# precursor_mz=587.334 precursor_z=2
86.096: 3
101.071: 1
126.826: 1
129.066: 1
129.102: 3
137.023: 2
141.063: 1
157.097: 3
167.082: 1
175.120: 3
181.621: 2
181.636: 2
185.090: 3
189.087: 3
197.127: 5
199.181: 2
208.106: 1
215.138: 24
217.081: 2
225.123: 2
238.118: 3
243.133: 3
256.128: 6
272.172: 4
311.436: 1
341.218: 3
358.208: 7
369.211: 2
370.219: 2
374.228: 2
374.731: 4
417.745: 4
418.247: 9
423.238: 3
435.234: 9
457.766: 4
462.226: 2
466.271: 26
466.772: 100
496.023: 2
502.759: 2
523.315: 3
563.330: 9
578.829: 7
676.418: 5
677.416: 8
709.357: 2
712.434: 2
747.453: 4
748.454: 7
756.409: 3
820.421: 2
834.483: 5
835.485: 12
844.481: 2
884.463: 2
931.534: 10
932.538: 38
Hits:
1. EIPSAIKPYR - 99%
Molecular formula: C54H88N14O15; Calculated mass: 1172.6554 Da; Backbone bonds with an ion: 7 of 9; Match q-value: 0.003; Measured neutral mass: 1172.653 Da
Labelled peaks: 175.12 -> y1, 435.23 -> y3, 563.33 -> y4, 676.42 -> y5, 747.45 -> y6, 374.23 -> y6++, 834.48 -> y7, 417.75 -> y7++, 931.53 -> y8, 466.27 -> y8++, 243.13 -> b2, 370.22 -> b7++, 225.12 -> b2-H2O, 215.14 -> a2, 238.12 -> int(PSA-H2O), 256.13 -> int(PSA), 369.21 -> int(IPSA), 86.10 -> immonium L/I

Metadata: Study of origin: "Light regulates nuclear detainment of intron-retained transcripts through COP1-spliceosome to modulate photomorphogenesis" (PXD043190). Sample organism: Arabidopsis thaliana. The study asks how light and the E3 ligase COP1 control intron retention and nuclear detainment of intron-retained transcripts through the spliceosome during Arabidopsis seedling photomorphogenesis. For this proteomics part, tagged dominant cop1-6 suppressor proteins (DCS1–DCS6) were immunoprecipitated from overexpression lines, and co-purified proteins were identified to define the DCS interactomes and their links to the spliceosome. Cleaved with trypsin. The spectra come from Orbitrap Fusion, and fragmentation was by HCD.